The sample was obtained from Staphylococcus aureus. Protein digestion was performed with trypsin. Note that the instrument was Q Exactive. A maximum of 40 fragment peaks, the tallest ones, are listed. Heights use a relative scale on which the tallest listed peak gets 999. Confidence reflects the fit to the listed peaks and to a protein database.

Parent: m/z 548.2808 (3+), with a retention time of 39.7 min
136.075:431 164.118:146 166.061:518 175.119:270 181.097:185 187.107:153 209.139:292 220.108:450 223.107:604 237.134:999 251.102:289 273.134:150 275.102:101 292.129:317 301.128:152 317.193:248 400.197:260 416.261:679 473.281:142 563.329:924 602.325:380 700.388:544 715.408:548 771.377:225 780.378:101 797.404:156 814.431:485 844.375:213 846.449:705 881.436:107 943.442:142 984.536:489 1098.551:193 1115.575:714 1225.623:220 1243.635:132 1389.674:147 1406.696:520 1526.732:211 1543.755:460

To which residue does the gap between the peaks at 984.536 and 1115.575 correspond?
The match is methionine (M): gap 131.039, residue mass 131.040.

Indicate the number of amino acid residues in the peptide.
The peptide is 14 residues long.

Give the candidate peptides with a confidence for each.
#1 VHYQMGLNHFVAAR (99%)

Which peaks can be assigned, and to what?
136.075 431 imm Y
164.118 146 unknown
166.061 518 unknown
175.119 270 y1
181.097 185 unknown
187.107 153 unknown
209.139 292 a2
220.108 450 unknown
223.107 604 unknown
237.134 999 b2
251.102 289 unknown
273.134 150 internal-HY-CO
275.102 101 unknown
292.129 317 internal-YQ
301.128 152 internal-HY
317.193 248 y3
400.197 260 b3
416.261 679 y4
473.281 142 unknown
563.329 924 y5
602.325 380 unknown
700.388 544 y6
715.408 548 unknown
771.377 225 unknown
780.378 101 unknown
797.404 156 y7-NH3
814.431 485 y7
844.375 213 unknown
846.449 705 unknown
881.436 107 unknown
943.442 142 b8
984.536 489 y9
1098.551 193 y10-NH3
1115.575 714 y10
1225.623 220 unknown
1243.635 132 y11
1389.674 147 y12-NH3
1406.696 520 y12
1526.732 211 y13-NH3
1543.755 460 y13